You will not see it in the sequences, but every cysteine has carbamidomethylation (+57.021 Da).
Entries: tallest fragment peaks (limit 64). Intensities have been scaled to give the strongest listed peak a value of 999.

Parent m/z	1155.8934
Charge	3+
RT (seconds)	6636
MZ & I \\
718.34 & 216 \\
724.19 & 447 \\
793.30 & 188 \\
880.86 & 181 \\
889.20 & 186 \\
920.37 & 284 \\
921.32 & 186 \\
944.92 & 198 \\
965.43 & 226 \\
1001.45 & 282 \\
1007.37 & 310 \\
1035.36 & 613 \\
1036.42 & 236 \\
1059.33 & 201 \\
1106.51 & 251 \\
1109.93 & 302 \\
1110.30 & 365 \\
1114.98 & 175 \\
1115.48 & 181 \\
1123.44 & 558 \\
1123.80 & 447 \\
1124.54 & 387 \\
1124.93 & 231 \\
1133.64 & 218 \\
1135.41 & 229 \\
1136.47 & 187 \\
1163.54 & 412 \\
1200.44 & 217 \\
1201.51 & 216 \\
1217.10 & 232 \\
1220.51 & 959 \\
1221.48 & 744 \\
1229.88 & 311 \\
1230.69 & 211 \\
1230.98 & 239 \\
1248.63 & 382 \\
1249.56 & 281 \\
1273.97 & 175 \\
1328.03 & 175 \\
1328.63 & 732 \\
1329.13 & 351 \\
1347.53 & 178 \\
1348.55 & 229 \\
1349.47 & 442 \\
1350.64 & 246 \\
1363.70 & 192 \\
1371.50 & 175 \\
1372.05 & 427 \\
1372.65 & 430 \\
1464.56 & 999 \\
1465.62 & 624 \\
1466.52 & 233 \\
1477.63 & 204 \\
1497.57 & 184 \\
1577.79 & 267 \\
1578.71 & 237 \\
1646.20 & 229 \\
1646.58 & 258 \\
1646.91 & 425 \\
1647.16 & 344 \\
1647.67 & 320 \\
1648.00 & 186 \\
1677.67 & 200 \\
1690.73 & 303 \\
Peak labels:
mz,ion
718.34,y6+
920.37,y8+
1035.36,y9+
1106.51,y10+
1163.54,y11+
1220.51,y12+
1349.47,y13+
1464.56,y14+
1577.79,y15+
1690.73,y16+
1109.93,y21++
1229.88,y24++
1328.63,y26++
1372.05,y27++
1477.63,y29++
724.19,b6+
1007.37,b9+
1135.41,b11+
1248.63,b12+
944.92,b18++
1001.45,b19++
1059.33,b20++
1123.44,b21++
1273.97,b25++
1646.20,b32++
793.30,b7-H2O+
921.32,y8+ M+1
1036.42,y9+ M+1
1136.47,b11+ M+1
1221.48,y12+ M+1
1249.56,b12+ M+1
1350.64,y13+ M+1
1465.62,y14+ M+1
1578.71,y15+ M+1
Best hit: VCHDVISPVGAINNGLELLDEGGADSDAMDLIR (95%); VCHDVISPVGAINNGLELLDEGGADADAM(+15.99)DLIR (5%)
PTMs: only the fixed ones; Chemical formula: C145H237N41O53S2; Intensity explained: 62%; Bonds covered: 17 of 32; Order not fixed by the main ion series: V1-D4, V5-I6, P8-V9, G10-A11, N13-E17, S26-D27, A28-I32

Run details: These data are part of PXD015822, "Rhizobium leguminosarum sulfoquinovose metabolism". The sample analysed here came from Rhizobium cf. leguminosarum. Whole-cell lysates in SDS buffer, acetone precipitation, urea/thiourea resuspension, TCEP reduction, chloroacetamide alkylation, overnight trypsin digestion, C18 StageTip cleanup; label-free DDA on LTQ Orbitrap Elite. The sample: material: whole cell lysate; treatment: sulfoquinovose. Proteins were proteolysed with trypsin. The instrument was LTQ Orbitrap Elite, and the fragmentation method was CID. Fragment masses are of low resolution, good to about 0.5 m/z.